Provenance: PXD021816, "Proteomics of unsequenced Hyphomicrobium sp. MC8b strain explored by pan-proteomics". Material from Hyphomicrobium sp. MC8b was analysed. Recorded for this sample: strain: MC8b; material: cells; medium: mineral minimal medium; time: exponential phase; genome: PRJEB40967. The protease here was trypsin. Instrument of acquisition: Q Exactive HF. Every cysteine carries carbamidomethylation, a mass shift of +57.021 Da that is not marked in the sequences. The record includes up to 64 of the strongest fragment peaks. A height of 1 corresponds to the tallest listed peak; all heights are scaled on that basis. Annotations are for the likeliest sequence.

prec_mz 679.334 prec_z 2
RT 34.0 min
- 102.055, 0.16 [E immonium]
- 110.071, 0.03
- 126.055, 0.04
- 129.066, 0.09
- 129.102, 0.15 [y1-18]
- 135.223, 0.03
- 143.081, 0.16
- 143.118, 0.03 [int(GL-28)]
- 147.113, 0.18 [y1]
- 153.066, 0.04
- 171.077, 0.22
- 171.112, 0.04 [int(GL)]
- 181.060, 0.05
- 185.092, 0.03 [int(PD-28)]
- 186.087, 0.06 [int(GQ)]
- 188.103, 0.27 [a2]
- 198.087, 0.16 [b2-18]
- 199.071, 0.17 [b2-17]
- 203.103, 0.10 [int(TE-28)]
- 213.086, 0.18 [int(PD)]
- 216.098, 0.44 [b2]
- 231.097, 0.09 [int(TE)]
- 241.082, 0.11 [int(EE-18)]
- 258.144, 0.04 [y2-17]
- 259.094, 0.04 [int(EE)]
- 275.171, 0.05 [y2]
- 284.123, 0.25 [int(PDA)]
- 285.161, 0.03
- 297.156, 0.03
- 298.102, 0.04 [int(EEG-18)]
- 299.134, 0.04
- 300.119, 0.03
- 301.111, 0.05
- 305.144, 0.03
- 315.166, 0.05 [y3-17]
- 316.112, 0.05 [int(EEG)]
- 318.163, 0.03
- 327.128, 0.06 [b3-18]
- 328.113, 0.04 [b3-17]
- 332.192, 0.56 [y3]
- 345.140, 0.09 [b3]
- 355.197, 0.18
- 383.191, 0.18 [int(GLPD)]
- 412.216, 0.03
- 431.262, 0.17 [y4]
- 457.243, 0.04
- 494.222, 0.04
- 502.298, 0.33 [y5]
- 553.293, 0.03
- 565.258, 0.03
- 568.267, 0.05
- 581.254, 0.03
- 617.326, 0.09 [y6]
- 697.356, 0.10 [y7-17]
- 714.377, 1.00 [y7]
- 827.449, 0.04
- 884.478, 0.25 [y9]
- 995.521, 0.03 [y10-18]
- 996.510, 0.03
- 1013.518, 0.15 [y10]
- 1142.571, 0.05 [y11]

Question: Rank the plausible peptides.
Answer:
1) NTEEGLPDAVGQK (firm, 99%)

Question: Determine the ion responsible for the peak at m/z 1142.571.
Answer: m/z 1142.571 is identified as y11, representing the last 11 residues (EEGLPDAVGQK), charge 1+.